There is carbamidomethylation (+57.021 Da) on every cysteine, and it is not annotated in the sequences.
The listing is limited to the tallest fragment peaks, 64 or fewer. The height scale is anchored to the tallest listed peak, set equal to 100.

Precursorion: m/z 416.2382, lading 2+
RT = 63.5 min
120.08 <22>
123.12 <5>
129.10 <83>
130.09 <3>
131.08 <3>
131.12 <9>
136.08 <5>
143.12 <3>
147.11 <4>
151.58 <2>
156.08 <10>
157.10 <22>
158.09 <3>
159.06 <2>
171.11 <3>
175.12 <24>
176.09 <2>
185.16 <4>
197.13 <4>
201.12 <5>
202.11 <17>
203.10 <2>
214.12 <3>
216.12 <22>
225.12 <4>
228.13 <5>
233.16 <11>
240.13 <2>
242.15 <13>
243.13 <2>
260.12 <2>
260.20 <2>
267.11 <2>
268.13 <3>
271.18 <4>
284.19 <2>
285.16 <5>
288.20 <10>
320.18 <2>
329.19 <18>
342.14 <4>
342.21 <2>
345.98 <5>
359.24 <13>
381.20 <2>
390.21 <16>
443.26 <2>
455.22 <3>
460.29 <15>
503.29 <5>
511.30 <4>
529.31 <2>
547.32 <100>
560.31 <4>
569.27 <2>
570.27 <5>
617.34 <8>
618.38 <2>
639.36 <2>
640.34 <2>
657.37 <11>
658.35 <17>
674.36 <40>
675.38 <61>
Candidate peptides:
* (carb)-IQSTALR | 0.90
Molecular formula: C34H62N12O12; Monoisotopic mass: 830.4610 Da; Precursor mass error: +1.0 ppm; Intensity explained: 58%; Protein's organism: Homo sapiens; Measured neutral mass: 830.462 Da
Matched peaks: a1+ at 129.10 | b1+ at 157.10 | y1-NH3+ at 158.09 | y1+ at 175.12 | internal STA at 260.12 | b2-NH3+ at 268.13 | y2-NH3+ at 271.18 | b2+ at 285.16 | y2+ at 288.20 | y6-H2O++ at 329.19 | y3-NH3+ at 342.21 | y3+ at 359.24 | y4-NH3+ at 443.26 | b4-H2O+ at 455.22 | y4+ at 460.29 | y5-H2O+ at 529.31 | y5+ at 547.32 | y6-NH3+ at 658.35 | y6+ at 675.38

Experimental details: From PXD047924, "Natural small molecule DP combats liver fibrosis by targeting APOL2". This one is from Homo sapiens. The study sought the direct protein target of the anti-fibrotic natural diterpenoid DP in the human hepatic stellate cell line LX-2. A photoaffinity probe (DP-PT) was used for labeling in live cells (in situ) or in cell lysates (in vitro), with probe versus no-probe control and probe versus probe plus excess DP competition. The proteins were cleaved with trypsin. Acquired on Q Exactive with HCD.